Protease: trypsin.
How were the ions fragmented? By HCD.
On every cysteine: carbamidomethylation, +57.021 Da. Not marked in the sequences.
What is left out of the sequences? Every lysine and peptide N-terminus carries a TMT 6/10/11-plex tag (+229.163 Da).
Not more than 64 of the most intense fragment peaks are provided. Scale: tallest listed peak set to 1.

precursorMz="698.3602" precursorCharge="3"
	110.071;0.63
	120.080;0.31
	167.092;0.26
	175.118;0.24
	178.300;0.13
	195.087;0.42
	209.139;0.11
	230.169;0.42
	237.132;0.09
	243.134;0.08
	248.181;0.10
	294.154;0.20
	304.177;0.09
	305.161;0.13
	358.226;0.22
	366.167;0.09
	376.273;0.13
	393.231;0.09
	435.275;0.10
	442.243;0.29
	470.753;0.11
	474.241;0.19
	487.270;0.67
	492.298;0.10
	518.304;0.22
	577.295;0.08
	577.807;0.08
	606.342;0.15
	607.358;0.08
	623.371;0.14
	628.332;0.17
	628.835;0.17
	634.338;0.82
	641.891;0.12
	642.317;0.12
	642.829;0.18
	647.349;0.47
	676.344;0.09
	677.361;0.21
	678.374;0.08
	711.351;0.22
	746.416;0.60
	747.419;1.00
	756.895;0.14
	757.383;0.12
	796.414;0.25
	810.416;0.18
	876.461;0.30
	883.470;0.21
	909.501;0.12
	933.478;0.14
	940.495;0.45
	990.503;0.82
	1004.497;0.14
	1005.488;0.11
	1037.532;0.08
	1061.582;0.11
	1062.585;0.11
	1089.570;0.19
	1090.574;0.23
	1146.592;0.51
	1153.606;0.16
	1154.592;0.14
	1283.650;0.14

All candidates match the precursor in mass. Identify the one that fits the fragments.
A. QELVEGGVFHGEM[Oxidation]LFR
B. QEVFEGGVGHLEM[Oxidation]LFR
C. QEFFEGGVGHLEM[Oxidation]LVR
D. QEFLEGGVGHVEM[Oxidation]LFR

The answer is QEFLEGGVGHVEM[Oxidation]LFR, option D. Count of matched b and y ions: 5 for A, 5 for B, 4 for C and 16 for D.

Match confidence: very high, 99%
Labelled peaks: {"H immonium": 110.071, "F immonium": 120.080, "internal GH-CO": 167.092, "y1+": 175.118, "internal GH": 195.087, "internal HV-CO": 209.139, "tag ion": 230.169, "internal HV": 237.132, "internal LE": 243.134, "internal VGH": 294.154, "y2-H2O+": 304.177, "y2-NH3+": 305.161, "b1+": 358.226, "y3+": 435.275, "y7-CH4SO++": 442.243, "y7++": 474.241, "b2+": 487.270, "y4-CH4SO+": 518.304, "a3+": 606.342, "b3+": 634.338, "y5-CH4SO+": 647.349, "y5+": 711.351, "y6-CH4SO+": 746.416, "b4+": 747.419, "y6+": 810.416, "b5+": 876.461, "y7-CH4SO+": 883.470, "b6+": 933.478, "y8-CH4SO+": 940.495, "b7+": 990.503, "y8+": 1004.497, "a8+": 1061.582, "a8+ M+1": 1062.585, "b8+": 1089.570, "b8+ M+1": 1090.574, "b9+": 1146.592, "y11-CH4SO+": 1153.606, "b10+": 1283.650}